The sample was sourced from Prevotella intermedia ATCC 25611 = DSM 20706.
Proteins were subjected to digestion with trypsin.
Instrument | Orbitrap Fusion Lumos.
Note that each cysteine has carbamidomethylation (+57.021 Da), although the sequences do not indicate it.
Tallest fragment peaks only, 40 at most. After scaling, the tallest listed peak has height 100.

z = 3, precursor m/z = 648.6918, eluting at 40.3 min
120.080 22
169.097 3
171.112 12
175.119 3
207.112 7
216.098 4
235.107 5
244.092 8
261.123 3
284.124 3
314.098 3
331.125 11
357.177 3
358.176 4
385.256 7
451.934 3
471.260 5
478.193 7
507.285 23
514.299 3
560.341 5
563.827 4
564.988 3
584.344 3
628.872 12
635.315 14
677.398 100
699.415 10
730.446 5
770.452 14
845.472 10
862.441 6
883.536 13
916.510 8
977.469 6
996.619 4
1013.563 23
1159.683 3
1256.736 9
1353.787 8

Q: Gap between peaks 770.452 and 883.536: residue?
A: The two peaks differ by 113.084; this matches leucine or isoleucine (L/I), residue mass 113.084.

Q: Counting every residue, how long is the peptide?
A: The peptide is 17 residues long.

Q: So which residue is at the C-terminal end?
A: Arginine, symbol R.

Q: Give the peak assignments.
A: 175.119 [y1 +R], 385.256 [y3 +PI], 514.299 [y4 +E], 699.415 [y6 +GK], 770.452 [y7 +A], 883.536 [y8 +I], 996.619 [y9 +I], 1159.683 [y10 +Y], 1256.736 [y11 +P], 628.872 [y11++], 1353.787 [y12 +P], 677.398 [y12++], 235.107 [b2 +FS], 478.193 [b4 +QD], 207.112 [a2], 216.098 [int SQ], 244.092 [int QD], 261.123 [int PY], 331.125 [int SQD], 357.177 [int QDI], 358.176 [int PPY], 471.260 [int IPPY], 584.344 [int PPYII], 120.080 [F immonium]

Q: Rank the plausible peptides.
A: FSQDIPPYIIAGKEPIR - secure
Probable second peptide in the scan: VALPADGIGAITAK [z=2] - 171.112 [b2], 560.341 [y6], 730.446 [y8], 845.472 [y9], 916.510 [y10], 1013.563 [y11]